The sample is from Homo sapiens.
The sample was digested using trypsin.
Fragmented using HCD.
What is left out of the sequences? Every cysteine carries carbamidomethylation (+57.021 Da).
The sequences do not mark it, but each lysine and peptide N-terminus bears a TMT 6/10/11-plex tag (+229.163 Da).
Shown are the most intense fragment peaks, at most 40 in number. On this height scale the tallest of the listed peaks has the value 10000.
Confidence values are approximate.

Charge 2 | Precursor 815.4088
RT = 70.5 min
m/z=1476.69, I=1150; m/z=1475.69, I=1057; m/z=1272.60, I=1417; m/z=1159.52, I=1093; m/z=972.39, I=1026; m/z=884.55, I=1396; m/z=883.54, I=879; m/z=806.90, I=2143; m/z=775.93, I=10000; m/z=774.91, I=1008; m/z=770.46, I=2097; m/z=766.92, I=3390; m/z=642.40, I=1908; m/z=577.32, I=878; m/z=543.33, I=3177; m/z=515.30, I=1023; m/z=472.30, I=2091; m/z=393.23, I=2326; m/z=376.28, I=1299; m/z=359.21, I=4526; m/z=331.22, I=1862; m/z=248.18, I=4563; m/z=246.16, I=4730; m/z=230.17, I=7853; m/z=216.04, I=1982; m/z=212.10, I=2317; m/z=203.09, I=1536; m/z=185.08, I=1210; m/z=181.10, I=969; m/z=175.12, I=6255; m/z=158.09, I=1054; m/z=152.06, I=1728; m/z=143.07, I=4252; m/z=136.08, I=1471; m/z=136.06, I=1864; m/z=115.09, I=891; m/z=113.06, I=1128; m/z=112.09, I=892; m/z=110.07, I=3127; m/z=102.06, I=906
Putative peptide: ELAVQIY(+79.97)EEAR - confident, 99%
Precursor mass error: +1.0 ppm; Share of listed intensity explained: 44%; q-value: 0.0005; Measured neutral mass: 1628.803 Da; Stretches of unproven order: Y7-E9
Assignments: {"175.12": "y1", "246.16": "y2", "359.21": "b1", "472.30": "b2", "543.33": "b3", "642.40": "b4", "770.46": "b5", "883.54": "b6", "158.09": "y1-NH3", "331.22": "a1", "102.06": "imm E", "112.09": "imm R-NH3", "136.08": "imm Y", "216.04": "imm Y(ph)", "230.17": "cleaved tag"}